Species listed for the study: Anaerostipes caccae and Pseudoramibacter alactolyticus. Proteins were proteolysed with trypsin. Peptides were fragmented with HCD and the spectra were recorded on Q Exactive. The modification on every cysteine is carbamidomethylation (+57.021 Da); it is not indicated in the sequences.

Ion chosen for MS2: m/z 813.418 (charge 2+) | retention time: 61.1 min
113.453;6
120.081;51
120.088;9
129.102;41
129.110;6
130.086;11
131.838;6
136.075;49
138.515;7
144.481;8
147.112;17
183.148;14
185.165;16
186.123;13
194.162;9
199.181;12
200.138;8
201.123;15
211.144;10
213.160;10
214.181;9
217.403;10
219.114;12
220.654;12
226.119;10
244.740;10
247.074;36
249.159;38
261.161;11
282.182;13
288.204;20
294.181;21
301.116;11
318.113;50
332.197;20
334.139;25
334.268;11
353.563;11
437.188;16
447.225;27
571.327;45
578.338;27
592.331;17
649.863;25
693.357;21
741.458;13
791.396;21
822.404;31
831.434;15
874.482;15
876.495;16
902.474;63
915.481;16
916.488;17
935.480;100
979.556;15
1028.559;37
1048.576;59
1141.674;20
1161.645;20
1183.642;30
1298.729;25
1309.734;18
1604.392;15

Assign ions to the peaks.
147.11 [y1 +K]; 294.18 [y2 +F]; 578.34 [y5 +GQV]; 693.36 [y6 +D]; 822.40 [y7 +E]; 935.48 [y8 +L]; 1048.58 [y9 +I]; 1161.65 [y10 +L]; 247.07 [b2 +MD]; 318.11 [b3 +A]; 129.10 [y1-H2O]; 130.09 [y1-NH3]; 915.48 [b8-H2O]; 301.12 [int. DGQ]; 332.20 [int. AFL]; 334.14 [int. DAF]; 447.23 [int. DAFL]; 120.08 [F immonium]; 916.49 [b8-H2O iso1]

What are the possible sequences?
MDAFLILEDGQVFK (very high)

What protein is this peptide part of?
Carbamoyl phosphate synthase small chain (carA, B0M8Z6, Anaerostipes caccae), residues 1 to 14.

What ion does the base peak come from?
Ion: y8. m/z: 935.480. Corresponds to the last 8 residues (LEDGQVFK), charge 1+.